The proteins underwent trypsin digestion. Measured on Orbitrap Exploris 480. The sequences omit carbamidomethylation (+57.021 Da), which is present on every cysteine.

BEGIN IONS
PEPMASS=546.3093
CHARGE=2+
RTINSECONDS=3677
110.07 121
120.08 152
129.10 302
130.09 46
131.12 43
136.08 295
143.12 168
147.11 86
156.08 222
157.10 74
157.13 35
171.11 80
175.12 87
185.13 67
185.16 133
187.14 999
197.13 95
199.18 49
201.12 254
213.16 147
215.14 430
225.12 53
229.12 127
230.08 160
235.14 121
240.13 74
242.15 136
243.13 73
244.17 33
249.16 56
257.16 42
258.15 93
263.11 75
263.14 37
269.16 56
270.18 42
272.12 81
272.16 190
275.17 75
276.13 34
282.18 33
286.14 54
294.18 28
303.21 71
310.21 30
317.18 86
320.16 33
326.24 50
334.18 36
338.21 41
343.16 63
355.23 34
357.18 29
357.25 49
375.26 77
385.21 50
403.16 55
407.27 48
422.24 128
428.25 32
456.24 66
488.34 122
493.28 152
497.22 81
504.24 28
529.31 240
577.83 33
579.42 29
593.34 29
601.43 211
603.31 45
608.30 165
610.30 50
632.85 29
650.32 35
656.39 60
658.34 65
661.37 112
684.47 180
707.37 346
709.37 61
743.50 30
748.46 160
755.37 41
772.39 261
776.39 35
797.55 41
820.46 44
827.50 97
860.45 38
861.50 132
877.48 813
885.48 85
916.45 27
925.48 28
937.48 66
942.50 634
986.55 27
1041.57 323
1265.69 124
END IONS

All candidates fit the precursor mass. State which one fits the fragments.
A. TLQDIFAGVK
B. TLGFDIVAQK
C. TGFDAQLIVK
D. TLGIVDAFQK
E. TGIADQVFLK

Select D (TLGIVDAFQK). Count the b and y ions that match: 3 for A, 6 for B, 1 for C, 10 for D and 4 for E.

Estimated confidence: near certain, 99%
Assigned peaks: imm. F 120.08; y(1)-H2O 129.10; y(1)-NH3 130.09; y(1) 147.11; a(2) 187.14; b(2)-H2O 197.13; b(2) 215.14; a(3) 244.17; y(2)-H2O 257.16; y(2)-NH3 258.15; internal GIV 270.18; b(3) 272.16; y(2) 275.17; internal VDA 286.14; internal GIVD 385.21; y(3) 422.24; y(4) 493.28; y(5) 608.30; y(6) 707.37; y(7) 820.46; y(8)-NH3 860.45; y(8) 877.48